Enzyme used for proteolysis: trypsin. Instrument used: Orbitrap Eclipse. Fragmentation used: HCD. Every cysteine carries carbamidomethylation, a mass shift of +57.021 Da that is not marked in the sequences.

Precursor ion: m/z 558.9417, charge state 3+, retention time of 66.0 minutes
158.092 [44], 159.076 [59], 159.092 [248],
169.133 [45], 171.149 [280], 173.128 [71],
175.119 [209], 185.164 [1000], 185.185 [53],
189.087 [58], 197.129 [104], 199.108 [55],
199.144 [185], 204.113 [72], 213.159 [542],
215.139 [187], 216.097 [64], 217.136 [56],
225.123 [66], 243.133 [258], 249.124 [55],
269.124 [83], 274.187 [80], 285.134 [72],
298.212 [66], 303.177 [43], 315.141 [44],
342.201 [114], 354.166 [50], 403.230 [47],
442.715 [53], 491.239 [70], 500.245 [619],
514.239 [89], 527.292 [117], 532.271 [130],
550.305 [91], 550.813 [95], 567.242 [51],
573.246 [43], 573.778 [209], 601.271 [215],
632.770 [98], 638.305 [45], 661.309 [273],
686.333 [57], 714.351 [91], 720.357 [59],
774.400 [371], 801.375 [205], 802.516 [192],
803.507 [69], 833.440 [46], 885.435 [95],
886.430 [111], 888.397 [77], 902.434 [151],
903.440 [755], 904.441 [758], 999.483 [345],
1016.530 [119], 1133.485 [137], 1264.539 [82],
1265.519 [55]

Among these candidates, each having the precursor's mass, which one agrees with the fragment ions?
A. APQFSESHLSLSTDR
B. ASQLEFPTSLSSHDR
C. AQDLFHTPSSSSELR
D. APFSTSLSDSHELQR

Candidate B. The matched b and y ions number 1 for A, 11 for B, 1 for C and 3 for D.

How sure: 0.99
Matched peaks:
- y9(2+), 500.245
- y9, 999.483
- y5, 601.271
- y10(2+), 573.778
- y1, 175.119
- y7, 801.375
- y8, 902.434
- y6, 714.351
- y4, 514.239
- b3-18, 269.124
- y9-18(2+), 491.239
- b2, 159.076
- y12-17(2+), 686.333
- y8-18(2+), 442.715
- y11(2+), 638.305
- y1-17, 158.092
Likely also present: VLELEEEVR/2 at m/z 558.30, with b2 213.159, y2 274.187, b3 342.201, y3 403.230, y4 532.271, y6 774.400, y7 903.440, y8 1016.530